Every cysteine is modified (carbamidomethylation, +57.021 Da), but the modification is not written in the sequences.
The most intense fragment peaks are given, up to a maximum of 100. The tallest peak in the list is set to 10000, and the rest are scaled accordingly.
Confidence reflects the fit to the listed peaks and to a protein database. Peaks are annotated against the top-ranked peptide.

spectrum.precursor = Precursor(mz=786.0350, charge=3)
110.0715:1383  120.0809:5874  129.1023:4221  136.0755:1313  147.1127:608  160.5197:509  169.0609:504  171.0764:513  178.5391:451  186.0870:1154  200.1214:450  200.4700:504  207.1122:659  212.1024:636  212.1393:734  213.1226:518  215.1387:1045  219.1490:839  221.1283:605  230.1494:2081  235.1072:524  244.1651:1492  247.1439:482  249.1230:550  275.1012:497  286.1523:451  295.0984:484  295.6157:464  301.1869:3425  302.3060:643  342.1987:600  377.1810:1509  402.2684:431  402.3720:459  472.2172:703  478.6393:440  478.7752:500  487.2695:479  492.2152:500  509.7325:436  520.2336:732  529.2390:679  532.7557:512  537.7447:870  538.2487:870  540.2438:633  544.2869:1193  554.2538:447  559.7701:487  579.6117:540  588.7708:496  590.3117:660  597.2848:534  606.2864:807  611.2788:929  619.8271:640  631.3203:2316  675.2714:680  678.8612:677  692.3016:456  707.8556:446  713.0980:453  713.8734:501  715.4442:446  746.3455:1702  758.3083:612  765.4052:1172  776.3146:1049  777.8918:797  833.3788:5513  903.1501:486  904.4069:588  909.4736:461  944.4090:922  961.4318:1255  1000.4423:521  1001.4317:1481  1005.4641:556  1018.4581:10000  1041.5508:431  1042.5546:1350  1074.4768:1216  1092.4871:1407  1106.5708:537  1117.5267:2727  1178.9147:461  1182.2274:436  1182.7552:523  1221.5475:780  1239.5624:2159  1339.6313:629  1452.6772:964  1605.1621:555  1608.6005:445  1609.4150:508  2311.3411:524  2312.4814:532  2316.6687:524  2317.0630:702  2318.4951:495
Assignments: y1 +K (147.1127); y2 +P (244.1651); y3 +G (301.1869); y4 +W (487.2695); y5 +G (544.2869); y6 +S (631.3203); y7 +D (746.3455); y8 +S (833.3788); y9 +Q (961.4318); y10 +G (1018.4581); y10(2+) (509.7325); y11 +V (1117.5267); y14 +TSF (1452.6772); b2 +TK (230.1494); b4(2+) +PN (221.1283); b9 (904.4069); b10 +T (1005.4641); b11 +S (1092.4871); b12 +F (1239.5624); y1-H2O (129.1023); y9-NH3 (944.4090); y9-H2O(2+) (472.2172); y10-H2O (1000.4423); y10-NH3 (1001.4317); b2-H2O (212.1393); b2-NH3 (213.1226); b11-H2O (1074.4768); b11-H2O(2+) (537.7447); b12-H2O (1221.5475); b12-H2O(2+) (611.2788); int. GQ (186.0870); int. SF-CO (207.1122); int. PN (212.1024); int. FV-CO (219.1490); int. SF (235.1072); int. FV (247.1439); imm F (120.0809); imm Y (136.0755); b11-H2O(2+)+i (538.2487)
Sequences that fit:
* TKPNGYGGETSFVGQSDSGWGPK	99%
Modified residues: none; Formula: C103H150N28O36; Calculated mass: 2355.0768 Da; Precursor mass error: +2.7 ppm; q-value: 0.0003; Protein's organism: Phaffia rhodozyma; Measured neutral mass: 2355.083 Da

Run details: The sample comes from Phaffia rhodozyma. Proteolytic enzyme: trypsin. Tandem mass spectra were obtained on Q Exactive HF-X by means of HCD fragmentation.